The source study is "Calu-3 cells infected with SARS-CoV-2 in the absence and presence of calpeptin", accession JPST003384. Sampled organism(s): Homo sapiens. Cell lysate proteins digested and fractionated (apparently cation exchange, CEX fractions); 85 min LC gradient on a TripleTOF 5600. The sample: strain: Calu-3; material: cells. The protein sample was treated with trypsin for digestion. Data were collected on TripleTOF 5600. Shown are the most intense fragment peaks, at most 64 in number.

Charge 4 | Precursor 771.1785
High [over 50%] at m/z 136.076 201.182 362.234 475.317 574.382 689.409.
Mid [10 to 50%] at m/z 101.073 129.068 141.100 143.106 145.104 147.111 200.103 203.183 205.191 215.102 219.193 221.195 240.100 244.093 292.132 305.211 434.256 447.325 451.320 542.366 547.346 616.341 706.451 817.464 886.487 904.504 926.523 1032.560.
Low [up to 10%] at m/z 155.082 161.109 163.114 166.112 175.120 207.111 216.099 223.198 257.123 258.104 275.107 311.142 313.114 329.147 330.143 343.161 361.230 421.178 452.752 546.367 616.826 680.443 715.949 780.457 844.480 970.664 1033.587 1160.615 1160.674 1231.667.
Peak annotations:
mz,ion
451.320,y1
970.664,y3
542.366,y4^2
715.949,y7^2
780.457,y8^2
844.480,y9^2
362.234,b1
475.317,b2
574.382,b3
689.409,b4
817.464,b5
904.504,b6
1032.560,b7
1160.615,b8
1231.667,b9
886.487,b6-H2O
447.325,a2
200.103,int. QA
215.102,int. VD
216.099,int. QS
244.093,int. DQ
257.123,int. QQ
329.147,int. QEA
343.161,int. VDQ
136.076,Imm-Y
305.211,tag ion
Putative peptide: (+304.21)-GIVDQSQQAYQEAFEISK(+304.21)K(+304.21)
Posterior probability: 99%
Molecular formula: C116[13C]21H221N34[15N]3O42; Calculated monoisotopic mass: 3080.6910 Da; Precursor error: -2.0 ppm; Matched intensity: 57%; Backbone bonds with an ion: 15 of 18; Protein: 14-3-3 protein zeta/delta (YWHAZ, P63104); Position in protein: 140-158